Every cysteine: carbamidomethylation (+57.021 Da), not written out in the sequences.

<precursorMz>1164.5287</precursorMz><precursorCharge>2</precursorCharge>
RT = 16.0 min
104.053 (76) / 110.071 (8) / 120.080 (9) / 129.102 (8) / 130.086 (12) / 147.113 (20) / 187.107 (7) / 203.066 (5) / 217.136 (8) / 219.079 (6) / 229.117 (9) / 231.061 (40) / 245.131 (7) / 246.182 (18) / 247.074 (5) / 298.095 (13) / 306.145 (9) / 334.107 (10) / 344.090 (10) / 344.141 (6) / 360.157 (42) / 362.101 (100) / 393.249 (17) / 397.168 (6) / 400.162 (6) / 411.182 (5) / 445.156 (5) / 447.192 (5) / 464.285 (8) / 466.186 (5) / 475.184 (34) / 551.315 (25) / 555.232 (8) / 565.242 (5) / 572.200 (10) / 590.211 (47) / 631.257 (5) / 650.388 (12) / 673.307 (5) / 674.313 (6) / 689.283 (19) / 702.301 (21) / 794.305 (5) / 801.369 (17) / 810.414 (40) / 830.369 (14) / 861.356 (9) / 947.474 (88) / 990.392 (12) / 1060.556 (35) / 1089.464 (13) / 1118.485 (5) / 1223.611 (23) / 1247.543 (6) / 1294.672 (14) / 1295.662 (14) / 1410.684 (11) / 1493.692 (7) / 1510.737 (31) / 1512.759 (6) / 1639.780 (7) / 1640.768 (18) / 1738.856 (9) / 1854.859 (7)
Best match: DDMLDVETDAYIHCVSAFVK [high, 99%]
Modifications: only the fixed ones | Calculated mass: 2327.0450 Da | Precursor error: -0.9 ppm | Bond coverage: 17 of 19 | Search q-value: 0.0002 | Residues the ladder does not order: T8-D9
Fragment annotation:
147.113,y1+
246.182,y2+
393.249,y3+
464.285,y4+
551.315,y5+
650.388,y6+
810.414,y7+
947.474,y8+
1060.556,y9+
1223.611,y10+
1294.672,y11+
1510.737,y13+
1639.780,y14+
1738.856,y15+
231.061,b2+
362.101,b3+
475.184,b4+
590.211,b5+
689.283,b6+
129.102,y1-H2O+
130.086,y1-NH3+
1493.692,y13-NH3+
344.090,b3-H2O+
572.200,b5-H2O+
203.066,a2+
334.107,a3+
447.192,a4+
187.107,internal-VS
217.136,internal-ML-CO
219.079,internal-DM-CO
229.117,internal-LD
245.131,internal-ML
247.074,internal-DM
298.095,internal-HC
306.145,internal-SAF
360.157,internal-DML
411.182,internal-IHC
104.053,M immonium
110.071,H immonium
120.080,F immonium

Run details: Proteolysis was carried out with trypsin. Tandem mass spectra were obtained on Orbitrap Fusion Lumos.